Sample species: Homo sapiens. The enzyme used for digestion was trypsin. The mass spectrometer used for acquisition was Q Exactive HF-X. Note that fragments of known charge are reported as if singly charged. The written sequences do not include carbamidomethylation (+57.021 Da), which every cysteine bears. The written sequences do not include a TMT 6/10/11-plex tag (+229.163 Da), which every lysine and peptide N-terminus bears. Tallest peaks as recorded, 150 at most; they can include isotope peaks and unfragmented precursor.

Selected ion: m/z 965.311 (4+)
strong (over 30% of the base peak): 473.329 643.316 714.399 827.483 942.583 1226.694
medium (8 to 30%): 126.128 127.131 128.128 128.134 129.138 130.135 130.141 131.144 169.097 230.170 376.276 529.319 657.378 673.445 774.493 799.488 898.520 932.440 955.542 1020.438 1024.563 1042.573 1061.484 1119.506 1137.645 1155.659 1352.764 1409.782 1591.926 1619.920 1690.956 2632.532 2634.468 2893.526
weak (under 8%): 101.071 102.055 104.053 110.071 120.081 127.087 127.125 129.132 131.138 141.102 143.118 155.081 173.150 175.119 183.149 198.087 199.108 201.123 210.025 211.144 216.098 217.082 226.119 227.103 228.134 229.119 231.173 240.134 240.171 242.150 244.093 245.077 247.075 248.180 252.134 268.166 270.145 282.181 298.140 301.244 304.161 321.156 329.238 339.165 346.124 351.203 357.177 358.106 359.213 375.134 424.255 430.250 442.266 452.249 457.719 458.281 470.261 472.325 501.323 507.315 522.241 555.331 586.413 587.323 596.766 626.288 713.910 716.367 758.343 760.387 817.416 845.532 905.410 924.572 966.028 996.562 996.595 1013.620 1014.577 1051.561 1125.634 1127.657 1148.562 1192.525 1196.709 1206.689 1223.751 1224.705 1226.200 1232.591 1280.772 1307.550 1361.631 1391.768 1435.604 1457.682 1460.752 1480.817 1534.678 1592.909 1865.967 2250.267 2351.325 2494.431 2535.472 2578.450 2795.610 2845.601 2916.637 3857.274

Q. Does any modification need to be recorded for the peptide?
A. No modification to report.

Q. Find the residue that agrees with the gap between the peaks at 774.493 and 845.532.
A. The residue mass of alanine (A) is 71.037, which matches the gap of 71.039.

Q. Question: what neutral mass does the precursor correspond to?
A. Result 3857.215 Da; calc: (m/z − 1.00728) × 4.

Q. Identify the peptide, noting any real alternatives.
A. EAVQGIAGSLAPPLTKEETVQGPIAPATSLPK - secure

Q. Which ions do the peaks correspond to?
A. 376.276 (y1 +K) | 473.329 (y2 +P) | 586.413 (y3 +L) | 673.445 (y4 +S) | 774.493 (y5 +T) | 845.532 (y6 +A) | 942.583 (y7 +P) | 1013.620 (y8 +A) | 507.315 (y8²⁺) | 1223.751 (y10 +PI) | 1280.772 (y11 +G) | 2535.472 (y20) | 2632.532 (y21 +P) | 359.213 (b1 +E) | 430.250 (b2 +A) | 529.319 (b3 +V) | 657.378 (b4 +Q) | 714.399 (b5 +G) | 827.483 (b6 +I) | 898.520 (b7 +A) | 955.542 (b8 +G) | 1042.573 (b9 +S) | 1155.659 (b10 +L) | 1226.694 (b11 +A) | 996.595 (b16²⁺) | 2250.267 (b18 +EE) | 1125.634 (b18²⁺) | 2351.325 (b19 +T) | 2578.450 (b21 +VQ) | 2845.601 (b24 +GPI) | 2916.637 (b25 +A) | 924.572 (y7-H2O) | 1591.926 (y14-NH3) | 1592.909 (y28-NH3²⁺) | 1024.563 (b9-H2O) | 1137.645 (b10-H2O) | 501.323 (a3) | 799.488 (a6) | 1014.577 (a9) | 1127.657 (a10) | 127.087 (GP-CO internal) | 141.102 (AP-CO internal) | 155.081 (GP internal) | 169.097 (AP internal) | 183.149 (PL-CO internal) | 198.087 (AGS-H2O internal) | 201.123 (SL internal) | 211.144 (PL internal) | 216.098 (AGS internal) | 228.134 (VQ internal) | 240.134 (APA internal) | 242.150 (GIA internal) | 252.134 (PAT-H2O internal) | 268.166 (GPI internal) | 270.145 (PAT internal) | 282.181 (LAP internal) | 357.177 (PATS internal) | 470.261 (PATSL internal) | 101.071 (imm Q) | 102.055 (imm E) | 230.170 (cleaved tag) | 126.128 (reporter ion) | 127.125 (reporter ion) | 127.131 (reporter ion) | 128.128 (reporter ion) | 128.134 (reporter ion) | 129.132 (reporter ion) | 129.138 (reporter ion) | 130.135 (reporter ion) | 130.141 (reporter ion) | 131.138 (reporter ion) | 131.144 (reporter ion) | 231.173 (cleaved tag iso1)

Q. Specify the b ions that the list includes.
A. b1, b2, b3, b4, b5, b6, b7, b8, b9, b10, b11, b16, b18, b19, b21, b24 and b25.

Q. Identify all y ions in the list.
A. y1, y2, y3, y4, y5, y6, y7, y8, y10, y11, y20 and y21.

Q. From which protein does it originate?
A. Beta/gamma crystallin domain-containing protein 2 (CRYBG2, Q8N1P7), residues 646 to 677.